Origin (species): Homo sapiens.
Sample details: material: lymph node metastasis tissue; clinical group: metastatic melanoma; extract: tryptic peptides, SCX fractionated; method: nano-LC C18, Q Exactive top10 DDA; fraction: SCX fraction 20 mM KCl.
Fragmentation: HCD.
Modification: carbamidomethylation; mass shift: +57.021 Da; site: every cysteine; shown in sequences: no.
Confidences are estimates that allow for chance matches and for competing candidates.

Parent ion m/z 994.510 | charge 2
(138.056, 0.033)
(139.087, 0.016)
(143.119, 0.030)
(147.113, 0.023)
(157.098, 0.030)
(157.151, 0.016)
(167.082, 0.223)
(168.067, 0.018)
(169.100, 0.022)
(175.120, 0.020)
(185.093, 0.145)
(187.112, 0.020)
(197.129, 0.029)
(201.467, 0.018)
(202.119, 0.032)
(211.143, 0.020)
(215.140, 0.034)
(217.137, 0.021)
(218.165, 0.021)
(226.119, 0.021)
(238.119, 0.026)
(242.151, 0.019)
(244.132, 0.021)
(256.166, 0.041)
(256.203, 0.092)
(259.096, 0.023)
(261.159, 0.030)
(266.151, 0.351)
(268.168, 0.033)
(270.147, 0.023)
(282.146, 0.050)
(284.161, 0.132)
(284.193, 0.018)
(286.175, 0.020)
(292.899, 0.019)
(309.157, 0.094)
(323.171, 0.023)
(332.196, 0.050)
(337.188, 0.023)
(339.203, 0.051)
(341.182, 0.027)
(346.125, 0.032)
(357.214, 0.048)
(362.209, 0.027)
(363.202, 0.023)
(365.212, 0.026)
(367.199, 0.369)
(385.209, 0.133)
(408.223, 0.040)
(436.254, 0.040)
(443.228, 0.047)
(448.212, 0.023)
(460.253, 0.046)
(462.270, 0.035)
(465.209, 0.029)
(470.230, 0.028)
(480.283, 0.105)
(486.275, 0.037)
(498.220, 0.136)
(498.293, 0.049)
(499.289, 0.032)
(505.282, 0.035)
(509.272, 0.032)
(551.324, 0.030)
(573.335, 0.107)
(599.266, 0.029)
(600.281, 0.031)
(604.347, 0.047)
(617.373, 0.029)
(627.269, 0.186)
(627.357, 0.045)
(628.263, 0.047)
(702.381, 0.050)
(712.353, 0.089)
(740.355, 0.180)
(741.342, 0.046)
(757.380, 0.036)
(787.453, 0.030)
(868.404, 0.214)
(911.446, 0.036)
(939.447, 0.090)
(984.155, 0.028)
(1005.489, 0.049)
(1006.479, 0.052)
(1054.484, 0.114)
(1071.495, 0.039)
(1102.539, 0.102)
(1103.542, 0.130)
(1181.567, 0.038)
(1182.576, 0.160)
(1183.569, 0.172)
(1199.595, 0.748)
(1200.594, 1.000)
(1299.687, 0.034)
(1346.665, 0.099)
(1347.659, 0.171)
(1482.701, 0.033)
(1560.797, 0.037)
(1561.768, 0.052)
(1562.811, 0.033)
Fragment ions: 147.113 [y1]; 261.159 [y2]; 332.196 [y3]; 460.253 [y4]; 573.335 [y5]; 702.381 [y6]; 1005.489 [y9]; 1102.539 [y10]; 1199.595 [y11]; 1346.665 [y12]; 1560.797 [y14]; 244.132 [y2-NH3]; 443.228 [y4-NH3]; 1182.576 [y11-NH3]; 266.151 [int PSV-H2O]; 282.146 [int PPS]; 284.161 [int PSV]; 346.125 [int SEE]; 362.209 [int TLF]; 385.209 [int PSVT]; 498.220 [int PPSSE]; 498.293 [int PSVTL]; 627.269 [int PPSSEE]; 1103.542 [y10 13C]; 1183.569 [y11-NH3 13C]; 1200.594 [y11 13C]
Best candidate: (carb)-TPSVTLFPPSSEELQANK - 0.85
Molecular formula: C87H138N22O31; Theoretical neutral mass: 1986.9898 Da; Matched intensity: 51%; Bonds covered: 11 of 17; Protein: Immunoglobulin lambda-like polypeptide 1 (IGLL1, P15814); Position in protein: 113-130; Taxon: Homo sapiens; Order not shown by the fragments: T1-V4, T5-L6, S10-E12